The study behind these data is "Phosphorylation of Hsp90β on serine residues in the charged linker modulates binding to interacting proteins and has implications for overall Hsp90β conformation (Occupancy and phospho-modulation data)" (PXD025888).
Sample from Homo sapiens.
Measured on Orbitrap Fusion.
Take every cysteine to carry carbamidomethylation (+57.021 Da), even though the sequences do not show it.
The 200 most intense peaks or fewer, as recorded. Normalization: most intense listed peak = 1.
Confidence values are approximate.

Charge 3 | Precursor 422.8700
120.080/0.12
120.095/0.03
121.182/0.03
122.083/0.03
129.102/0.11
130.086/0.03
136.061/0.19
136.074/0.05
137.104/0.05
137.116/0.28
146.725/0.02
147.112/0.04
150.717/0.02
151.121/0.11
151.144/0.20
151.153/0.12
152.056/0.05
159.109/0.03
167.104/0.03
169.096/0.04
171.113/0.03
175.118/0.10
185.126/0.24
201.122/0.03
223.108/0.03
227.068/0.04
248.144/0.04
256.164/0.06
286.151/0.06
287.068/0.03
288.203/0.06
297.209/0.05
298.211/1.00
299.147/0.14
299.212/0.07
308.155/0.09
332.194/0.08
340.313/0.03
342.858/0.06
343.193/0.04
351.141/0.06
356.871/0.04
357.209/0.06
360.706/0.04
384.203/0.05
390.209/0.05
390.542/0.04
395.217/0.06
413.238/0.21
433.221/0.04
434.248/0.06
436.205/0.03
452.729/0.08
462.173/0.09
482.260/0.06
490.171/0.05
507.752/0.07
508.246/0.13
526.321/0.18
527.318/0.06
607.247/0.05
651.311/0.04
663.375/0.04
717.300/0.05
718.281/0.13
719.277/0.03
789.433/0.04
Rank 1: K[+8.0142]QDS[+79.9663]GHLDLR[+10.0083]
Confidence: almost certain, 99%
Alternatives: none found
Molecular formula: C36[13C]12H82N11[15N]6O20P
Calculated monoisotopic mass: 1265.5884 Da
Intensity explained: 37%
Bond coverage: 6 of 9
Protein: N(6)-adenosine-methyltransferase catalytic subunit METTL3 (METTL3, Q86U44)
Residues: 27-36
Taxon: Homo sapiens
Neutral mass: 1265.588 Da
Identified fragments: 185.126 is y1, 298.211 is y2, 413.238 is y3, 526.321 is y4, 663.375 is y5, 332.194 is y5(2+), 360.706 is y6(2+), 452.729 is y8-98(2+), 390.209 is prec-98(3+), 299.212 is y2+i, 390.542 is prec-98(3+)+i, 527.318 is y4+i